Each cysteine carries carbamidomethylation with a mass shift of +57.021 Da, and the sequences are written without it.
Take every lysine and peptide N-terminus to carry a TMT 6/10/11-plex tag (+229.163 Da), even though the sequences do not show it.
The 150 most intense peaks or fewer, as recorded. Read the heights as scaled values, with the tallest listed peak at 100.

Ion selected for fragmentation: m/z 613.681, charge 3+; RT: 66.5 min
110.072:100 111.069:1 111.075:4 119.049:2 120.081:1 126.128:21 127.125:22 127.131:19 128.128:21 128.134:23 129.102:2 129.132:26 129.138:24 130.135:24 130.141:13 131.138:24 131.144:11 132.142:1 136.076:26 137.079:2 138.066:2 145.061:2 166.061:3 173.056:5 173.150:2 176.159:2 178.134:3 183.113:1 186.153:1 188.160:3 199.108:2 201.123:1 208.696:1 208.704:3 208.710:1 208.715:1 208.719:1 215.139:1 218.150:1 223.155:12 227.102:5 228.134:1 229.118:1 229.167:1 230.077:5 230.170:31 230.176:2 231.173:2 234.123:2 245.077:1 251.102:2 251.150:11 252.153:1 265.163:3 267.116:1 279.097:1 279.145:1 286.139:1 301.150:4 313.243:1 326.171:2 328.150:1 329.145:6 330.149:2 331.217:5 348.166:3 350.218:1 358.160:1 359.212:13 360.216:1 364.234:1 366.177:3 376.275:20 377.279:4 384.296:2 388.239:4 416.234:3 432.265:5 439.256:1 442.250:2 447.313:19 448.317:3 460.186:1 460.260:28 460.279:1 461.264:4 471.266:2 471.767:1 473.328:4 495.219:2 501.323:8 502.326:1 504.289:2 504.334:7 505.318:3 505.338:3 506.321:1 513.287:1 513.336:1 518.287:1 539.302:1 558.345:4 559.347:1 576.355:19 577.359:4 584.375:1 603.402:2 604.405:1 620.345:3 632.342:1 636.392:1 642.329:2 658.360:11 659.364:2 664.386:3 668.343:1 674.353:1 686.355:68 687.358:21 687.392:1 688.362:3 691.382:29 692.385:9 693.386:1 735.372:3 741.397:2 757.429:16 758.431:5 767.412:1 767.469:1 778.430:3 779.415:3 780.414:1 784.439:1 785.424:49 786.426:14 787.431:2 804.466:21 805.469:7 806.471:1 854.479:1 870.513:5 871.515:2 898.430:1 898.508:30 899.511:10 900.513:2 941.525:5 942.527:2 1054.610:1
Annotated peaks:
y1 +K: 376.275
y2 +A: 447.313
y3 +E: 576.355
y4 +D: 691.382
y5 +L: 804.466
y6 +H: 941.525
y6++: 471.266
y7 +L: 1054.610
b1 +E: 359.212
b2 +T: 460.260
b4 +PE: 686.355
b5 +V: 785.424
b6 +L: 898.508
b7++ +H: 518.287
b9++ +LD: 632.342
y3-H2O: 558.345
y4-NH3: 674.353
b2-H2O: 442.250
b3-H2O: 539.302
b4-H2O: 668.343
b5-H2O: 767.412
a1: 331.217
a2: 432.265
a4: 658.360
a5: 757.429
a6: 870.513
TP internal: 199.108
EV-CO internal: 201.123
LH-CO internal: 223.155
PE internal: 227.102
EV internal: 229.118
DE internal: 245.077
LH internal: 251.150
PEV internal: 326.171
TPE internal: 328.150
VLH internal: 350.218
LDE internal: 358.160
LHL internal: 364.234
HLD internal: 366.177
PEVL internal: 439.256
HLDE internal: 495.219
imm. H: 110.072
tag ion: 230.170
reporter ion: 126.128
reporter ion: 127.125
reporter ion: 127.131
reporter ion: 128.128
reporter ion: 128.134
reporter ion: 129.132
reporter ion: 129.138
reporter ion: 130.135
reporter ion: 130.141
reporter ion: 131.138
reporter ion: 131.144
imm. H M+1: 111.075
reporter ion M+1: 132.142
tag ion M+1: 231.173
LH internal M+1: 252.153
b1 M+1: 360.216
y1 M+1: 377.279
y2 M+1: 448.317
b2 M+1: 461.264
y6++ M+1: 471.767
y3-H2O M+1: 559.347
y3 M+1: 577.359
a4 M+1: 659.364
b4 M+1: 687.358
b4 M+2: 688.362
y4 M+1: 692.385
y4 M+2: 693.386
a5 M+1: 758.431
b5 M+1: 786.426
b5 M+2: 787.431
y5 M+1: 805.469
y5 M+2: 806.471
a6 M+1: 871.515
b6 M+1: 899.511
b6 M+2: 900.513
y6 M+1: 942.527
Candidate sequences: {"ETPEVLHLDEAK": "99%"}
Modified residues: only the fixed ones
Chemical formula: C76[13C]8H137N17[15N]2O26
Bonds covered: 10 of 11
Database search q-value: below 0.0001
Probable second peptide in the scan: TGLYNYYDDEK/3 at m/z 613.65, with b2 388.239, b3 501.323, y2 505.318, y3 620.345, b4 664.386, y4 735.372, b5 778.430, y5 898.430

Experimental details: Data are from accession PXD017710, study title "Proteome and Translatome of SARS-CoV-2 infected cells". The biological source of the sample is Homo sapiens. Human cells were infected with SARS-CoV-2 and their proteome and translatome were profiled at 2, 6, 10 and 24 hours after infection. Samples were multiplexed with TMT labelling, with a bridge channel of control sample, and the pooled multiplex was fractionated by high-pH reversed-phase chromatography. Experimental condition: run type: fraction series; material: cells; fraction: 2. The enzyme used for digestion was trypsin. Precursors were fragmented using HCD; instrument: Q Exactive HF.